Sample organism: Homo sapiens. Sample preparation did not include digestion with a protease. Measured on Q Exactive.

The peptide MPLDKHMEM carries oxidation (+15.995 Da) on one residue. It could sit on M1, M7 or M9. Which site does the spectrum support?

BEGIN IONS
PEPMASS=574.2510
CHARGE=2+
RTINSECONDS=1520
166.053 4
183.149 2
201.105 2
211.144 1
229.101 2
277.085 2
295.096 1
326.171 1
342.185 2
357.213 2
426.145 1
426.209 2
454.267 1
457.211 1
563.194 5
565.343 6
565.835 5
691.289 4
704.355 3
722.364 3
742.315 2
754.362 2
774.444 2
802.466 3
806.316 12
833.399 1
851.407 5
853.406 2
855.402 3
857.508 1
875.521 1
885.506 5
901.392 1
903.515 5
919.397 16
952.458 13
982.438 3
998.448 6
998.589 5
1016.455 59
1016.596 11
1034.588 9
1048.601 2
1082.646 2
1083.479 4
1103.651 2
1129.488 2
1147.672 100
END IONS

The modified residue is M9: MPLDKHMEM[Oxidation]. Placement on M9 fits y1 at 166.053, y2 at 295.096 and b7 at 853.406; placement on M7 does not. Checked against y6 at 806.316, y7 at 919.397 and y8 at 1016.455: M9 fits, no fit for M1.

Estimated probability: 0.99
Peak identities:
y1 166.053
y2 295.096
y4 563.194
y5 691.289
y6 806.316
y7 919.397
y8 1016.455
b2 229.101
b3 342.185
b4 457.211
b6 722.364
b7 853.406
y2-H2O 277.085
y6-CH4SO 742.315
y7-CH4SO 855.402
y7-H2O 901.392
y8-CH4SO 952.458
y8-H2O 998.448
b6-H2O 704.355
a2 201.105
internal PLD 326.171
internal LDK 357.213
internal PLDK 454.267